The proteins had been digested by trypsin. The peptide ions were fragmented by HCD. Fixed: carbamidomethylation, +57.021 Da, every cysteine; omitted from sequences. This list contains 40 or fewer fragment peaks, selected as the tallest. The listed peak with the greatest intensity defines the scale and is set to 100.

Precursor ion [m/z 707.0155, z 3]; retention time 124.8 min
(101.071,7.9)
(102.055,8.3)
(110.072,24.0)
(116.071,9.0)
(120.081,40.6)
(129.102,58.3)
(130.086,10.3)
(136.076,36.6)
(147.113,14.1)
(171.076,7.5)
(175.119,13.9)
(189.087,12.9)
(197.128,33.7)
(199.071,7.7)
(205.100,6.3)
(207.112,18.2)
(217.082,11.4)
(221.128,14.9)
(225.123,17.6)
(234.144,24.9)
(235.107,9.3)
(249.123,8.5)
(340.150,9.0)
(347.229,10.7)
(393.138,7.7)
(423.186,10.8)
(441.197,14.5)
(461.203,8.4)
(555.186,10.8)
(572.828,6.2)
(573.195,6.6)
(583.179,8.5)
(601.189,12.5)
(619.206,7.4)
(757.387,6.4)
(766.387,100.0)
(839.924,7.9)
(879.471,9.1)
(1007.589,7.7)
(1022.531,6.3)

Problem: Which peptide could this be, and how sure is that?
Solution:
* (-17.03)-QLDTFEEEHGKYQALLSK	99%

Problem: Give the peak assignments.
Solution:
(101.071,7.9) [imm. Q]
(102.055,8.3) [imm. E]
(110.072,24.0) [imm. H]
(116.071,9.0) [?]
(120.081,40.6) [imm. F]
(129.102,58.3) [y1-H2O]
(130.086,10.3) [y1-NH3]
(136.076,36.6) [imm. Y]
(147.113,14.1) [y1]
(171.076,7.5) [?]
(175.119,13.9) [?]
(189.087,12.9) [internal DT-CO]
(197.128,33.7) [a2]
(199.071,7.7) [internal DT-H2O]
(205.100,6.3) [?]
(207.112,18.2) [b2-H2O]
(217.082,11.4) [internal DT]
(221.128,14.9) [internal TF-CO]
(225.123,17.6) [b2]
(234.144,24.9) [y2]
(235.107,9.3) [?]
(249.123,8.5) [internal TF]
(340.150,9.0) [b3]
(347.229,10.7) [y3]
(393.138,7.7) [?]
(423.186,10.8) [b4-H2O]
(441.197,14.5) [b4]
(461.203,8.4) [?]
(555.186,10.8) [?]
(572.828,6.2) [y10^2+]
(573.195,6.6) [?]
(583.179,8.5) [?]
(601.189,12.5) [?]
(619.206,7.4) [?]
(757.387,6.4) [y13-H2O^2+]
(766.387,100.0) [y13^2+]
(839.924,7.9) [y14^2+]
(879.471,9.1) [?]
(1007.589,7.7) [y9]
(1022.531,6.3) [?]

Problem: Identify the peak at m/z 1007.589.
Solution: Peak m/z 1007.589 -> y9: the last 9 residues (GKYQALLSK), charge 1+.

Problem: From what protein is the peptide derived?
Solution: Nesprin-2 (SYNE2, Q8WXH0), residues 3037 to 3054.

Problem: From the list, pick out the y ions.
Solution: y1, y2, y3, y9, y10, y13 and y14.

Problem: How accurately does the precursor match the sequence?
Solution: Calculation gives m/z 707.0163, hence an error of -1.1 ppm.